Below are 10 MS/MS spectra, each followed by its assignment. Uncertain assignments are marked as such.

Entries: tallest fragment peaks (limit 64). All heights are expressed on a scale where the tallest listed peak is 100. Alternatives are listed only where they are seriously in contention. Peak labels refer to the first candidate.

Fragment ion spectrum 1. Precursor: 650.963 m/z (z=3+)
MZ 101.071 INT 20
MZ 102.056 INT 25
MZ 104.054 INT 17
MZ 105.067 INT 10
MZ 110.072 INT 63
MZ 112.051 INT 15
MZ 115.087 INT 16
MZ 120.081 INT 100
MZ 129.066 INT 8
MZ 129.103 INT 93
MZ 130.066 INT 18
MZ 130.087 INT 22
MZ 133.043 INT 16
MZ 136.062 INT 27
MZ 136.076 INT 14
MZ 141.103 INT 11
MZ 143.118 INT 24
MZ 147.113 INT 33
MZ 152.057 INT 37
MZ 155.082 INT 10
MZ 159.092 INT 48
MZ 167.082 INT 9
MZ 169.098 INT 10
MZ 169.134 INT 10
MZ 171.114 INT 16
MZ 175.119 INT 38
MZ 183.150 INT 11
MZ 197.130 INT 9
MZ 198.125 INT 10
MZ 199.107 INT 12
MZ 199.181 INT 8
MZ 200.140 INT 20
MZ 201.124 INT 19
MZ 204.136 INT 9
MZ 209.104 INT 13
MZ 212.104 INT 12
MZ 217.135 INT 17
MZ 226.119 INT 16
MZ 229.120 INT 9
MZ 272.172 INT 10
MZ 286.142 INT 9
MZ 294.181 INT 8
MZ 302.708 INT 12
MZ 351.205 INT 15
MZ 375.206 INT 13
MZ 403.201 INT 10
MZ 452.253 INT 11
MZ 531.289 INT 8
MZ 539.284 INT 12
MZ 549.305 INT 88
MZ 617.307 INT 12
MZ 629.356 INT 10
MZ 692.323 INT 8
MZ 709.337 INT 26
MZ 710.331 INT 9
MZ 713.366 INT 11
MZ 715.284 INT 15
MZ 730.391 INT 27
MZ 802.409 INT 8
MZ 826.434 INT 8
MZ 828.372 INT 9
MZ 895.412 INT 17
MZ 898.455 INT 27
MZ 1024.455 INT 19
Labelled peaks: y1 (147.11); y2 (294.18); y3 (351.21); y4 (452.25); y5 (549.31); y6 (709.34); y7 (895.41); y8 (1024.46); b2 (200.14); b6 (715.28); b7 (828.37); y1-H2O (129.10); y1-NH3 (130.09); y5-H2O (531.29); b6-H3PO4 (617.31); b7-H3PO4 (730.39); int FNL (375.21); int PTGF (403.20); imm. E (102.06); imm. F (120.08); imm. C(cam) (133.04); imm. W (159.09)
Best hit: AKS(ph)SFNLVEWC(cam)PTGFK
ID confidence: 55%
Not ruled out: AKSS(ph)FNLVEWC(cam)PTGFK 45%

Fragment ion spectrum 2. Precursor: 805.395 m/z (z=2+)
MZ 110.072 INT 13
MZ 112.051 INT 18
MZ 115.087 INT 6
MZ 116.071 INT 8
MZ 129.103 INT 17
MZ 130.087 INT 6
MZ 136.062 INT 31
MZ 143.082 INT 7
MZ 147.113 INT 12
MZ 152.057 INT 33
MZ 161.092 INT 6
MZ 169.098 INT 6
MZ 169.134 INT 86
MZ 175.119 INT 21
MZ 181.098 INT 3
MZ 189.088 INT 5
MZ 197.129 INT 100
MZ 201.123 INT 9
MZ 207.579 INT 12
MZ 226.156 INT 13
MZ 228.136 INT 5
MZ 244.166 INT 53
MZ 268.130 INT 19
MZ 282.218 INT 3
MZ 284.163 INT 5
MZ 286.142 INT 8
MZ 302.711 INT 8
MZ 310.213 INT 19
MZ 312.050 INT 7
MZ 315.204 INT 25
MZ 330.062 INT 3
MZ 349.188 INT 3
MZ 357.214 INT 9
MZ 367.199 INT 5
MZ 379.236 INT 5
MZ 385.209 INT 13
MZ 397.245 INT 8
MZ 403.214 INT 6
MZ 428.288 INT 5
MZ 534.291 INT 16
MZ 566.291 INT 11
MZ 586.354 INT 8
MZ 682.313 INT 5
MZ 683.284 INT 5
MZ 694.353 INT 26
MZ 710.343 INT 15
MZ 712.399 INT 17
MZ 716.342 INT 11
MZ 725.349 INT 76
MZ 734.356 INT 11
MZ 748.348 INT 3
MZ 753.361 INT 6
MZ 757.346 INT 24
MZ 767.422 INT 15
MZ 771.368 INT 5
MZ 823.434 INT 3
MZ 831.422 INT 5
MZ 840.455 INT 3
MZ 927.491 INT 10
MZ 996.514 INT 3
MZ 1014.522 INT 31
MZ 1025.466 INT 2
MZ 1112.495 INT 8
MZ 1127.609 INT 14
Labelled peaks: y1 (147.11); y2 (244.17); y3 (315.20); y4 (428.29); y6 (586.35); y7 (753.36); y10 (1025.47); y11 (1112.50); b2 (189.09); b3 (286.14); b4 (385.21); y1-H2O (129.10); y1-NH3 (130.09); y2-H2O (226.16); y8-H3PO4 (712.40); y9-H3PO4 (840.46); y10-H3PO4 (927.49); y11-H3PO4 (1014.52); y12-H3PO4 (1127.61); b3-H2O (268.13); b4-H2O (367.20); a2 (161.09); a4 (357.21); int PVI (310.21); int PVIS (397.25)
Best hit: STPVISSQGS(ph)GTIAPK
ID confidence: 95%

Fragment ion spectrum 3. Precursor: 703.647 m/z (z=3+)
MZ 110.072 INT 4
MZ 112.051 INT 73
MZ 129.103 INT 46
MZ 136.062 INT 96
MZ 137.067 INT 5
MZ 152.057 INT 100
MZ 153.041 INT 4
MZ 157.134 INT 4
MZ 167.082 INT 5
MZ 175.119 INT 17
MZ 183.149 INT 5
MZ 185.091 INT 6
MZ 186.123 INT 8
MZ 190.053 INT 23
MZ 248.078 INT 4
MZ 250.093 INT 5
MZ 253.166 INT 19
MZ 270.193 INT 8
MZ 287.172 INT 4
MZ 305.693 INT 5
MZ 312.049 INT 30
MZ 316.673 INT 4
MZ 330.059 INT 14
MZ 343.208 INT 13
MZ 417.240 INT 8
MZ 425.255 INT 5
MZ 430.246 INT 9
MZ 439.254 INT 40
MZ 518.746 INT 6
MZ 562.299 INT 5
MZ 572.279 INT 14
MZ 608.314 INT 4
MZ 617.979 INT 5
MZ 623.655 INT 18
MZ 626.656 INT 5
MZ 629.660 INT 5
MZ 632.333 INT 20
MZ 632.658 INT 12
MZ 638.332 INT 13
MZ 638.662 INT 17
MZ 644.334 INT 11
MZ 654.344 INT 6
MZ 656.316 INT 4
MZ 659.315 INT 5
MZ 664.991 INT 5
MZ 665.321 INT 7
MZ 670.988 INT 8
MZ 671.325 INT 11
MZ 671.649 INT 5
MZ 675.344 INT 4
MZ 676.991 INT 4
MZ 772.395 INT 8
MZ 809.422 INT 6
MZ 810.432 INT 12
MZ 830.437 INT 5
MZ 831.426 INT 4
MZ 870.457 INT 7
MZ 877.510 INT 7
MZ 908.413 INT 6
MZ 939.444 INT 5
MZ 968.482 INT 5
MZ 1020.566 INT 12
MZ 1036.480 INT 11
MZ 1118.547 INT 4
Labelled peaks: y1 (175.12); y5 (572.28); y6 (659.32); b2 (270.19); b5^2 (305.69); y10-H3PO4 (1036.48); y10-H3PO4^2 (518.75); b2-NH3 (253.17); b8-H3PO4^2 (439.25); p-H3PO4^3 (670.99); p-H3PO4^3 iso1 (671.33)
Best hit: LRPSRPTS(ph)PPNS(ph)SPNGER
ID confidence: 65%
Not ruled out: LRPSRPTS(ph)PPNSS(ph)PNGER 20%

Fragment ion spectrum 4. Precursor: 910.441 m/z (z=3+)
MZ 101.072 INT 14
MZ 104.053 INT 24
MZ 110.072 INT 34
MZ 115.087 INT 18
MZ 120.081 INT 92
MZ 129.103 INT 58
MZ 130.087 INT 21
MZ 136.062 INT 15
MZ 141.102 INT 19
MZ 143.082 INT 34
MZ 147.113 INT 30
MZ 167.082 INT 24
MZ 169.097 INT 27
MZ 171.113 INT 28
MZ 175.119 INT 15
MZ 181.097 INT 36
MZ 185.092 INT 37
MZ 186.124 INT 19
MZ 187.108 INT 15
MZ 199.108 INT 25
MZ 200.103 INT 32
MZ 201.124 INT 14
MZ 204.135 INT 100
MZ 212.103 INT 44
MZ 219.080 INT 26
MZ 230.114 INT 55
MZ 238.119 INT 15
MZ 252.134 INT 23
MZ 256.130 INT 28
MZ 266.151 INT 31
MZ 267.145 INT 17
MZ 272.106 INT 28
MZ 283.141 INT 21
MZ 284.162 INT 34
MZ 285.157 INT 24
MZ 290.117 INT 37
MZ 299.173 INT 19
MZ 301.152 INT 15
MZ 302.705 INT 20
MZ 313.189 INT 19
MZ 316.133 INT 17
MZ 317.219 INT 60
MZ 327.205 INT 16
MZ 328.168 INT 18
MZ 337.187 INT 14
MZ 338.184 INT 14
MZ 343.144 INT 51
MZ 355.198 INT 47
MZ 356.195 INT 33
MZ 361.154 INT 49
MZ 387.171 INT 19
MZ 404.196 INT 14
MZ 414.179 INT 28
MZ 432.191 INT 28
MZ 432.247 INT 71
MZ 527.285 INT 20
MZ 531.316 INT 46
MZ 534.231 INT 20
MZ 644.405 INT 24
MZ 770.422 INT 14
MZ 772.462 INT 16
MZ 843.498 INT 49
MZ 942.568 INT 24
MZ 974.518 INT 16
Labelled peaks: y1 (147.11); y2 (204.14); y3 (317.22); y4 (432.25); y5 (531.32); y6 (644.41); y7 (772.46); y8 (843.50); y9 (942.57); b2 (143.08); b3 (230.11); b4 (361.15); b5 (432.19); y1-H2O (129.10); y1-NH3 (130.09); y2-H2O (186.12); y2-NH3 (187.11); b3-H2O (212.10); b4-H2O (343.14); b5-H2O (414.18); a2 (115.09); a5 (404.20); int AP-CO (141.10); int PS-H2O (167.08); int AP (169.10); int VA (171.11); int PT-H2O (181.10); int PS (185.09); int PT (199.11); int AQ (200.10); int SM (219.08); int APS-H2O (238.12); int APS (256.13); int PSV-H2O (266.15); int ASM-H2O (272.11); int PSV (284.16); int ASM (290.12); int VAQ (299.17); int AQI (313.19); int APSV (355.20); int SMAP (387.17); imm. Q (101.07); imm. M (104.05); imm. F (120.08)
Best hit: AASMAPSVAPTFSTTDT(ph)AVAQIVDIGK
ID confidence: 30%
Not ruled out: AASMAPSVAPTFSTT(ph)DTAVAQIVDIGK 25%; AASMAPSVAPTFS(ph)TTDTAVAQIVDIGK 15%; AASMAPSVAPTFST(ph)TDTAVAQIVDIGK 10%

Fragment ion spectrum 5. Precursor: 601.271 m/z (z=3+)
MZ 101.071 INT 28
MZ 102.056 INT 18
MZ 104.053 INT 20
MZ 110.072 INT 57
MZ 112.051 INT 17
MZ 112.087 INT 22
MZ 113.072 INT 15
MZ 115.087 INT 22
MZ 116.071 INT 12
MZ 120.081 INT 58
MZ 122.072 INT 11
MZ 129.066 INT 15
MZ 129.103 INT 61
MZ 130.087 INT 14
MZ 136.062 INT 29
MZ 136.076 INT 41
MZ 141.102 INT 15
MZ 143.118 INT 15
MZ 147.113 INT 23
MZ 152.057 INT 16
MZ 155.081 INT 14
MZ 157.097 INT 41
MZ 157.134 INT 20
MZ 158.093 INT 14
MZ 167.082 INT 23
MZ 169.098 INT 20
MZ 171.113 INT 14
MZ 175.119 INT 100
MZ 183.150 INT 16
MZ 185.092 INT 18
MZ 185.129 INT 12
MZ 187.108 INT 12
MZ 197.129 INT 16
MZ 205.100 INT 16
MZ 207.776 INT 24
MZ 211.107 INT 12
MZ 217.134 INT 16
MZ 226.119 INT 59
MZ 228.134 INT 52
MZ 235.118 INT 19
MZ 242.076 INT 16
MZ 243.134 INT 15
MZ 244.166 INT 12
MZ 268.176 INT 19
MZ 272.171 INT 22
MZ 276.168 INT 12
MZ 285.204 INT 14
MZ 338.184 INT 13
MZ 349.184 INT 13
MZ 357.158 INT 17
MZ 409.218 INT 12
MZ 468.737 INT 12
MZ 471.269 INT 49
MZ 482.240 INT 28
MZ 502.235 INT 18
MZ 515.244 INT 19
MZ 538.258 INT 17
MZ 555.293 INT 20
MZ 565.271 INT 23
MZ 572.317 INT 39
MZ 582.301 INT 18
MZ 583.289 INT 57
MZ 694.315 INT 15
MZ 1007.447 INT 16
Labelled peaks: y1 (175.12); y2 (338.18); y4 (482.24); y6 (694.32); b2 (228.13); y1-NH3 (158.09); b2-NH3 (211.11); int PQM (357.16); imm. Q (101.07); imm. M (104.05); imm. R-NH3 (112.09); imm. F (120.08); imm. Y (136.08)
Best hit: VQIPQMPFS(ph)PDGSYR
ID confidence: 90%

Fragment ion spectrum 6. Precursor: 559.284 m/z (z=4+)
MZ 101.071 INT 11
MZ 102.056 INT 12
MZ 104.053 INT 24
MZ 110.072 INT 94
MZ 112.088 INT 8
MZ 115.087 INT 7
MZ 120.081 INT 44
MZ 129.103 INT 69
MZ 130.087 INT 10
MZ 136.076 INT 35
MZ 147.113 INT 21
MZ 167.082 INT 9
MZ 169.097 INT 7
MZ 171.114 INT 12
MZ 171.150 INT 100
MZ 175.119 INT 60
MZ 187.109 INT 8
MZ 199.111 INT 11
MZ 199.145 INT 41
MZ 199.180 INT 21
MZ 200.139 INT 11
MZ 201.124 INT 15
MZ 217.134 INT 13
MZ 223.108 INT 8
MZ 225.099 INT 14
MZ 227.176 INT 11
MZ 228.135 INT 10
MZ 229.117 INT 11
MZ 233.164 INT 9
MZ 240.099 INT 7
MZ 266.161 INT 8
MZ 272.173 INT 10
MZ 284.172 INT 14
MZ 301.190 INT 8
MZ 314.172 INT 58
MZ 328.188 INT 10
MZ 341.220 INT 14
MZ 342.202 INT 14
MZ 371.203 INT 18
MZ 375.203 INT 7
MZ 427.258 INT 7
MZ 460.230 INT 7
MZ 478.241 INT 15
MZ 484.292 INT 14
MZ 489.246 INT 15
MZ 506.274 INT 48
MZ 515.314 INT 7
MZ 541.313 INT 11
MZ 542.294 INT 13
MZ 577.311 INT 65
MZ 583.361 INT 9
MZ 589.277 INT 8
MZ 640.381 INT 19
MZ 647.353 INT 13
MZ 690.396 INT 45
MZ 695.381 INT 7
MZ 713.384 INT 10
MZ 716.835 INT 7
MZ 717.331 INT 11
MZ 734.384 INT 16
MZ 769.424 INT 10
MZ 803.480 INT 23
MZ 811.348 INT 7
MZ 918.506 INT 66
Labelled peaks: y1 (175.12); y2 (272.17); y5 (583.36); y6 (640.38); y7 (769.42); b2 (199.11); a2 (171.11); imm. E (102.06); imm. H (110.07); imm. R-NH3 (112.09)
Best hit: TPS(ph)PTGIVHAVSTHEGPITPR
ID confidence: 50%
Not ruled out: TPSPTGIVHAVS(ph)THEGPITPR 20%; T(ph)PSPTGIVHAVSTHEGPITPR 5%; TPSPT(ph)GIVHAVSTHEGPITPR 5%

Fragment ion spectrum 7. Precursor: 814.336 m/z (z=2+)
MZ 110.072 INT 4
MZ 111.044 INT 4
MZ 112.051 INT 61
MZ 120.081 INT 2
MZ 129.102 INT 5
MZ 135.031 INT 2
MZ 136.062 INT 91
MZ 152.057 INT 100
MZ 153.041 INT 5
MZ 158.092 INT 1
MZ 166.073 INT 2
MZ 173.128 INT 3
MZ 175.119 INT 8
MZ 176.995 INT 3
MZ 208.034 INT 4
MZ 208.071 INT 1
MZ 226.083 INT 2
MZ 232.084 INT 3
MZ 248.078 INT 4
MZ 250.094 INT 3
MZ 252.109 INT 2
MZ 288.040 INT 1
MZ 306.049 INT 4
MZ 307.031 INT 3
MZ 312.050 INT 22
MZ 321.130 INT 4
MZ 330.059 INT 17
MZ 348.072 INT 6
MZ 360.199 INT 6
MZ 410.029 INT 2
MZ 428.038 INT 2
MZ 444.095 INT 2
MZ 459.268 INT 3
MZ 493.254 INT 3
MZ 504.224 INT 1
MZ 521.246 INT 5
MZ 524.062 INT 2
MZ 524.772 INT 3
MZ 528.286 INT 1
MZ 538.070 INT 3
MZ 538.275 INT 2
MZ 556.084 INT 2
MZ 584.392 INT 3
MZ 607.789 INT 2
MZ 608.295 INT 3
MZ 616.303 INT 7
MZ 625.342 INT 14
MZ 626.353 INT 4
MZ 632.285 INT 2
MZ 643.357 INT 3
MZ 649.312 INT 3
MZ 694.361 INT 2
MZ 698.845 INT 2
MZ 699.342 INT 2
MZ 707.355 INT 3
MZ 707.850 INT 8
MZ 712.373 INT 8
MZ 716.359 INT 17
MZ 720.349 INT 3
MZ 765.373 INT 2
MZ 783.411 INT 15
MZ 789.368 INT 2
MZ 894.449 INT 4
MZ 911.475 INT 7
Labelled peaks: y1 (175.12); y4 (360.20); y5 (459.27); y7 (643.36); y1-NH3 (158.09); y6-H2O (528.29); y7-H2O (625.34); y8-H3PO4 (712.37); y9-H3PO4 (783.41); y10-H3PO4 (911.48); y11-H3PO4^2 (524.77); b5-H3PO4 (521.25); b6-H3PO4 (649.31); b7-H3PO4 (720.35); imm. H (110.07)
Best hit: T(ph)VSNHQAS(ph)PSVGGAR
ID confidence: 55%
Not ruled out: T(ph)VSNHQASPS(ph)VGGAR 35%

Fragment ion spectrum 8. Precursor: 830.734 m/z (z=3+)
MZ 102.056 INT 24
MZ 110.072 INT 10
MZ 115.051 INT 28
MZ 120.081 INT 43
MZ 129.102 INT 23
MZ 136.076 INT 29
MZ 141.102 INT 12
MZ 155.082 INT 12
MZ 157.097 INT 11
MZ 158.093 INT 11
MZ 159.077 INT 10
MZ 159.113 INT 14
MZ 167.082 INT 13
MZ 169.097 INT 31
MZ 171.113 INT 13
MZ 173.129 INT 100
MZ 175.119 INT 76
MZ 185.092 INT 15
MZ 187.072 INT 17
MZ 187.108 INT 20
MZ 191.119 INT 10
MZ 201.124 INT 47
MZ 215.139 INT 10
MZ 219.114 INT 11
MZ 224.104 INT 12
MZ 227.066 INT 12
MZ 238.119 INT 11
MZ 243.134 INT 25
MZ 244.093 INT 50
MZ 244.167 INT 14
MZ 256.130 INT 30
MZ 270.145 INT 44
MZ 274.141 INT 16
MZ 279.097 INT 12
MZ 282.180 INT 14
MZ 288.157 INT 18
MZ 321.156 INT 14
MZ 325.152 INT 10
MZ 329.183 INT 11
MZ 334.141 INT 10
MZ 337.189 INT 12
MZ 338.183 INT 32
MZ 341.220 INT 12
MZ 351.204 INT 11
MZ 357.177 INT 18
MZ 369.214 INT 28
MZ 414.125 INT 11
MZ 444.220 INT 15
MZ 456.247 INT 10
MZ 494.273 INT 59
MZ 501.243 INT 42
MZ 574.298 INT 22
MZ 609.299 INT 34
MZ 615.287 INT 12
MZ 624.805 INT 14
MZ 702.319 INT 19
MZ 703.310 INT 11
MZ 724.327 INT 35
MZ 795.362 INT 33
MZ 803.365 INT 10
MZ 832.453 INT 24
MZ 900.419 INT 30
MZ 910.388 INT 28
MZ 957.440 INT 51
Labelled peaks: y1 (175.12); y4 (444.22); y5 (501.24); y6 (615.29); y7 (702.32); y8 (803.37); y9 (900.42); y10 (957.44); b2 (201.12); b3 (288.16); y1-NH3 (158.09); b3-H2O (270.15); b4-H2O (369.21); b5-H2O (456.25); a2 (173.13); int SPA-H2O (238.12); int SPA (256.13); int SVS (274.14); int PAL (282.18); int ALSG (329.18)
Best hit: SISVSPALSGLGS(ph)PSLGPTSNGPGDR
ID confidence: 65%
Not ruled out: SISVSPALS(ph)GLGSPSLGPTSNGPGDR 10%; SISVSPALSGLGSPS(ph)LGPTSNGPGDR 10%

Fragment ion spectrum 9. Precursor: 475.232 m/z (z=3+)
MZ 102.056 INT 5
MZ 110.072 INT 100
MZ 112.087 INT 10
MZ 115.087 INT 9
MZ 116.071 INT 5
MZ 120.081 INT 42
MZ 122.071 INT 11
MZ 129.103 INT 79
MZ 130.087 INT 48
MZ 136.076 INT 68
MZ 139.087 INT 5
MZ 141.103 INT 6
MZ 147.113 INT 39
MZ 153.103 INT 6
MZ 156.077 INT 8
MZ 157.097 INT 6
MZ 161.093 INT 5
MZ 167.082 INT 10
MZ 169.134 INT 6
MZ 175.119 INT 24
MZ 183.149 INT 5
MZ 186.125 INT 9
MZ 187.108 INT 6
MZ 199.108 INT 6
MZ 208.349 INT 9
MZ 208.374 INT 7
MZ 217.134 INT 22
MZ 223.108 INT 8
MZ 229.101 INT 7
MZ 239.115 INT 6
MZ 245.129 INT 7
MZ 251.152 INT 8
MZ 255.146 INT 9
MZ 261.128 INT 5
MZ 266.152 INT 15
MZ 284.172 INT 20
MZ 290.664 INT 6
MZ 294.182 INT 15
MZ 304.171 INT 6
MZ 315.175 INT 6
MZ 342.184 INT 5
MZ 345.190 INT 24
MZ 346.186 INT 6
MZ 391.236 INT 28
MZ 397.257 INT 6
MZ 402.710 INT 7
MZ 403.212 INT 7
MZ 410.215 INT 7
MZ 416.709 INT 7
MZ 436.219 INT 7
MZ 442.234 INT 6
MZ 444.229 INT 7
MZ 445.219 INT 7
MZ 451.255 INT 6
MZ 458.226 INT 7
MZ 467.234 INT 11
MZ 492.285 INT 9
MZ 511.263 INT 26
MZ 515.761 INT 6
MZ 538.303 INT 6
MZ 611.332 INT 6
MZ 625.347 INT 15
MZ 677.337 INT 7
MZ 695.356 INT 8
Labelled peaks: y1 (147.11); y2 (284.17); y3 (397.26); y5 (625.35); b2 (186.13); y1-H2O (129.10); y1-NH3 (130.09); b3-H3PO4 (255.15); b6-H3PO4 (538.30); int PMI (342.18); imm. H (110.07); imm. Y (136.08)
Best hit: GKS(ph)PVSYPMIHK
ID confidence: 50%
Not ruled out: GKSPVSY(ph)PMIHK 35%; GKSPVS(ph)YPMIHK 10%

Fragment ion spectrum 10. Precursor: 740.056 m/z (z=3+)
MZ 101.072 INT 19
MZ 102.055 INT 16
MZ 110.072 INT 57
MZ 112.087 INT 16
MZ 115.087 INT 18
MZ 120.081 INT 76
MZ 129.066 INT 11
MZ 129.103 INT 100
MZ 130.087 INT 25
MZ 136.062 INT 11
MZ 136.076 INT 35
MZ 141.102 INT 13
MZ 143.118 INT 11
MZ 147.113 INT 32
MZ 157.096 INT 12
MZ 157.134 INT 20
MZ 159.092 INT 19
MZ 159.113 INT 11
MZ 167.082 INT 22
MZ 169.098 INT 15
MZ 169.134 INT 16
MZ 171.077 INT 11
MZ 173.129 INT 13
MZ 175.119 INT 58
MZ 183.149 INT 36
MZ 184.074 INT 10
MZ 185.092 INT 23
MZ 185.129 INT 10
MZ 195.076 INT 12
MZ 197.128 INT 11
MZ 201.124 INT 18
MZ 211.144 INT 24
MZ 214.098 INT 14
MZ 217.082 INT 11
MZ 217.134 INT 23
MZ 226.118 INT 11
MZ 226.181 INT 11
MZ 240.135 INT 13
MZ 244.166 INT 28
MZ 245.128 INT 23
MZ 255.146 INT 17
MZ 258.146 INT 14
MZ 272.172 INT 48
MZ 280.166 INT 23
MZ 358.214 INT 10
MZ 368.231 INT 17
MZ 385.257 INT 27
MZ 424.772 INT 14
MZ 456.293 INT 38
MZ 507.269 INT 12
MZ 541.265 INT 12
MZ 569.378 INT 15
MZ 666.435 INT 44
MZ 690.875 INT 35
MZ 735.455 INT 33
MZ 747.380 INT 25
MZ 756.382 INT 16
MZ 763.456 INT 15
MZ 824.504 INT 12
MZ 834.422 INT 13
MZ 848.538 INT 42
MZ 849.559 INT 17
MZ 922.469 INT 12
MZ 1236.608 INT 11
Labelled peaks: y1 (175.12); y2 (272.17); y3 (385.26); y4 (456.29); y5 (569.38); y6 (666.44); b2 (245.13); b3 (358.21); y2-NH3 (255.15); y3-NH3 (368.23); y7-H3PO4 (735.46); y8-H3PO4 (848.54); y8-H3PO4^2 (424.77); y18-NH3^2 (922.47); a2 (217.13); int SLG-H2O (240.14); int SLG (258.15); int PSLGAD (541.27); imm. R-NH3 (112.09); imm. F (120.08)
Best hit: FPLPSLGADSSSLIS(ph)PLALPR
ID confidence: 99%

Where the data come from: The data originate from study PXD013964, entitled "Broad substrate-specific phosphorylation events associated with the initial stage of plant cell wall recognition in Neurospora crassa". Origin (species): Neurospora crassa. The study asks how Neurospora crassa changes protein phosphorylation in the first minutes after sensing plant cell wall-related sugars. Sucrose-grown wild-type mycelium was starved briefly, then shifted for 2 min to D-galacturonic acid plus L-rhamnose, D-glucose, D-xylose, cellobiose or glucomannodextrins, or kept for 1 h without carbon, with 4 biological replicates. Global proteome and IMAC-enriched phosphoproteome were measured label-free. The peptides come from proteins digested with trypsin. The experiment used Q Exactive as its mass spectrometer.